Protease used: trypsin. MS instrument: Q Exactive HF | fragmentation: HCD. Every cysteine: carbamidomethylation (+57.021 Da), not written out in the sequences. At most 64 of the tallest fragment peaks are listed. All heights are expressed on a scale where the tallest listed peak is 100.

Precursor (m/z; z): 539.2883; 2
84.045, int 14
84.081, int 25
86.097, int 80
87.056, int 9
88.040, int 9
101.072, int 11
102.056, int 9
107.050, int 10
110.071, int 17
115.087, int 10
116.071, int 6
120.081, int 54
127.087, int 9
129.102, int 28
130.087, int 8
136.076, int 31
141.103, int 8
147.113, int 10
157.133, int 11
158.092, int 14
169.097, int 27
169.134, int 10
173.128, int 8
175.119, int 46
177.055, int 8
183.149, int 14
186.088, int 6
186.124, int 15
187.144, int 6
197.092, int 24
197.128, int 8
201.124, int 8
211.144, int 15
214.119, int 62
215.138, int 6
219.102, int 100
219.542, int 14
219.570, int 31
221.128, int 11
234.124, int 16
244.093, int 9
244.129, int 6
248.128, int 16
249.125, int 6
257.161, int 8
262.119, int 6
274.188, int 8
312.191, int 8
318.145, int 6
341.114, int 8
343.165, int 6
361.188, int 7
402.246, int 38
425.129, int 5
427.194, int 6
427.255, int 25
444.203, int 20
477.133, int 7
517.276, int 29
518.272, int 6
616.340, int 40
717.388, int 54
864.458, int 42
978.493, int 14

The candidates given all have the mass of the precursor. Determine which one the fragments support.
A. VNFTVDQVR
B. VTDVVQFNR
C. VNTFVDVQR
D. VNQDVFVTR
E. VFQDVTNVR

A, which is VNFTVDQVR. Series b and y, matched ions: 10 for A, 3 for B, 7 for C, 4 for D and 3 for E.

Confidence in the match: 0.99
Identified fragments:
b(2): 214.119
y(6): 717.388
F immonium: 120.081
y(1): 175.119
y(7): 864.458
y(5): 616.340
y(3): 402.246
y(4): 517.276
b(2)-17: 197.092
a(2): 186.124
y(8): 978.493
Q-17 immonium: 84.045
y(1)-17: 158.092
Q immonium: 101.072
D immonium: 88.040
N immonium: 87.056
y(2): 274.188
y(2)-17: 257.161
b(3): 361.188